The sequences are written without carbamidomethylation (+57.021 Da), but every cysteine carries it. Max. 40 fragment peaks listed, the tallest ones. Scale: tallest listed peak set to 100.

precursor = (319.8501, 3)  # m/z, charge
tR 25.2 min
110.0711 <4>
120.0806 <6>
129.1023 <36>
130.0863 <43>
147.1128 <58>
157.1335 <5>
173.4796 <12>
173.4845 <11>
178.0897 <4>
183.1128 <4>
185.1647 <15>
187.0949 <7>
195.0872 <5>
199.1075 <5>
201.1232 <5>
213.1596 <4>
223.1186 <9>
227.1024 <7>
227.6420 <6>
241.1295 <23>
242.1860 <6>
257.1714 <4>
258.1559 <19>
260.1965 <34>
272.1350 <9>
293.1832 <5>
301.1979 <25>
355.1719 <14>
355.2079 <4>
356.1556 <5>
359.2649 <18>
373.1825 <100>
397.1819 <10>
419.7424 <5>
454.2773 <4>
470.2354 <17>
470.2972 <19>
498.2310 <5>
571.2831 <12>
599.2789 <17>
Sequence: TRDPEVLK, high, 99%
Matched intensity: 81%; Cleavages seen: 6 of 7; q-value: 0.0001; From protein: Metal-dependent protein hydrolase (CHLRE_02g118900v5, A0A2K3E3H5); Measured neutral mass: 956.528 Da; Order taken from the database: T1-R2
Peak labels:
147.1128	y1
260.1965	y2
359.2649	y3
293.1832	y5²⁺
258.1559	b2
373.1825	b3
187.0949	b3²⁺
470.2354	b4
599.2789	b5
129.1023	y1-H2O
130.0863	y1-NH3
242.1860	y2-H2O
470.2972	y4-H2O
419.7424	y7-H2O²⁺
241.1295	b2-NH3
355.1719	b3-H2O
356.1556	b3-NH3
178.0897	b3-H2O²⁺
571.2831	a5
185.1647	internal VL-CO
199.1075	internal PE-CO
213.1596	internal VL
227.1024	internal PE
272.1350	internal RD
498.2310	internal RDPE

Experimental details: Source species: Chlamydomonas reinhardtii. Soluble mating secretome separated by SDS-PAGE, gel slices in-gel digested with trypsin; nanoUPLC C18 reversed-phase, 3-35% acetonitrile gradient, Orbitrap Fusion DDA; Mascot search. Sample details: material: soluble secretome of mating gametes; extract: SDS-PAGE gel slice, tryptic digest. The proteins were cleaved with trypsin. Measured on Orbitrap Fusion (HCD).